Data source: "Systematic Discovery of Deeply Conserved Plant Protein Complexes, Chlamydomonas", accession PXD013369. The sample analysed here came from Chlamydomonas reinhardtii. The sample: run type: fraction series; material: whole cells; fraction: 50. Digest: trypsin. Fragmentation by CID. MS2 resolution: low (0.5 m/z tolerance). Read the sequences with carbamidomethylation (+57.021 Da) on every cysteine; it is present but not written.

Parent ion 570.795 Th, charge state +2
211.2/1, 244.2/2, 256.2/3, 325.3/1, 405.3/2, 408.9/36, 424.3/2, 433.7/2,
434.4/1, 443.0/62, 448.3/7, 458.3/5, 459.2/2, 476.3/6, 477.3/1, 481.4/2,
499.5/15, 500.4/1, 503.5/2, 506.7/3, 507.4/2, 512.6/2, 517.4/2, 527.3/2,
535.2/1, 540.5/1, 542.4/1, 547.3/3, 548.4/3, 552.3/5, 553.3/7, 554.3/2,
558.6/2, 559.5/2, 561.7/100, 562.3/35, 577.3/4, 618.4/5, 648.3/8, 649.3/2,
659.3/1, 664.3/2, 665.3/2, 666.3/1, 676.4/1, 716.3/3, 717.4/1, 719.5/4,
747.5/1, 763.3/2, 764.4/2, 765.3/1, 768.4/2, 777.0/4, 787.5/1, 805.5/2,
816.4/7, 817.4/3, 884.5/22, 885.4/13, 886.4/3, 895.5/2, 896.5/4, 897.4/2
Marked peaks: 448.3 (y3); 577.3 (y4); 648.3 (y5); 719.5 (y6); 816.4 (y7); 408.9 (y7²⁺); 458.3 (y8²⁺); 506.7 (y9²⁺); 476.3 (b5-NH3); 547.3 (b6-NH3); 561.7 (precursor-H2O²⁺); 477.3 (b5-NH3+i); 649.3 (y5+i); 817.4 (y7+i)
Matches:
#1 QPVPAAECIR (confidence 99%)
Molecular formula: C48H81N15O15S | Share of listed intensity explained: 44% | Species: Chlamydomonas reinhardtii | Observed mass: 1139.575 Da